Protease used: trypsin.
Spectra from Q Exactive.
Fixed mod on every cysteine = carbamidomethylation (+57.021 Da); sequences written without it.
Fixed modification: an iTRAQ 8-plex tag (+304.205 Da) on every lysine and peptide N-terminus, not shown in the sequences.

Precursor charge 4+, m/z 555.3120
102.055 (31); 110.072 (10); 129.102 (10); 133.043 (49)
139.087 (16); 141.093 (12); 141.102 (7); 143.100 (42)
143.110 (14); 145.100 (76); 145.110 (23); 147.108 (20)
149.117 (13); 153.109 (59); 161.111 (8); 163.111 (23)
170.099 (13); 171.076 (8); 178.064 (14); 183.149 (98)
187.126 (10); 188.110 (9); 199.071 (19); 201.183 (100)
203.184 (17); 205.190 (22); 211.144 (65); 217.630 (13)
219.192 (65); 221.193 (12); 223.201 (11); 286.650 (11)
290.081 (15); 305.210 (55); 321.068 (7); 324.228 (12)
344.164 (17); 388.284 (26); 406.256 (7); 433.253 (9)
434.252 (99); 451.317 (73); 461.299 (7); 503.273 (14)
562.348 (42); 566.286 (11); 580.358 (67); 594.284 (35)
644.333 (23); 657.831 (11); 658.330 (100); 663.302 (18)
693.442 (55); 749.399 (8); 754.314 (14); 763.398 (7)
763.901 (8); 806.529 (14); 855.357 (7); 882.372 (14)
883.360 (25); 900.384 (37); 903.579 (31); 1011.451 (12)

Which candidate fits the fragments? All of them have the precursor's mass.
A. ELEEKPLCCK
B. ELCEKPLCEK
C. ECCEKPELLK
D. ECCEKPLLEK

Answer: D, ECCEKPLLEK.

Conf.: firm, 99%
Identified fragments:
ion	m/z
b5^2	658.330
b1	434.252
y1	451.317
y2	580.358
whole tag	305.210
y3	693.442
immonium C(cam)	133.043
y2-H2O	562.348
b2	594.284
immonium E	102.055
y5	903.579
b4	883.360
b3	754.314
y4	806.529
internal PLL	324.228
a2	566.286
b7^2 M+1	763.901
a1	406.256
b7^2	763.398
a4	855.357